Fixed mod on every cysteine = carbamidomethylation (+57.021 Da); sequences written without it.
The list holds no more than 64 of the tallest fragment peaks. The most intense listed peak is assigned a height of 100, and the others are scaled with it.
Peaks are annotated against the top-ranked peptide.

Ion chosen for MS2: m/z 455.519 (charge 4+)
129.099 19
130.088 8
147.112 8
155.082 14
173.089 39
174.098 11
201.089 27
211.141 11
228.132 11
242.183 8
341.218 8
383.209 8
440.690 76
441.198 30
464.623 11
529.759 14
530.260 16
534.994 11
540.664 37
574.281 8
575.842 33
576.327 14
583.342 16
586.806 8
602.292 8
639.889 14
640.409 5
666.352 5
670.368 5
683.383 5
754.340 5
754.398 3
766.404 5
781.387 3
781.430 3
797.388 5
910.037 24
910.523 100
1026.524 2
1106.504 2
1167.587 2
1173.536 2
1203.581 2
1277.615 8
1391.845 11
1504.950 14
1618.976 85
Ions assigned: y10++ at 575.842 | y11++ +K at 639.889 | y12+ +I at 1391.845 | y12+++ at 464.623 | y13+ +L at 1504.950 | y14+ +N at 1618.976 | y15+++ +E at 583.342 | b2+ +AE at 201.089 | a2+ at 173.089 | precursor++ at 910.037 | internal NLI at 341.218
Candidate: AENLIKPKPPIRDATR, probability 0.90
Formula: C80H139N25O23; Calculated monoisotopic mass: 1818.0476 Da; Backbone bonds with an ion: 6 of 15; Measured neutral mass: 1818.047 Da; Order not fixed by the main ion series: P7-R16

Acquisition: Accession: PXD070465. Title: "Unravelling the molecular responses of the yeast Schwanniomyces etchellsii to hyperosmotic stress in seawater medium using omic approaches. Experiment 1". Sample details: organism: Schwanniomyces etchellsii; strain: CECT 11406; material: yeast cells. The proteins were cleaved with trypsin. Spectrometer: TripleTOF 6600+.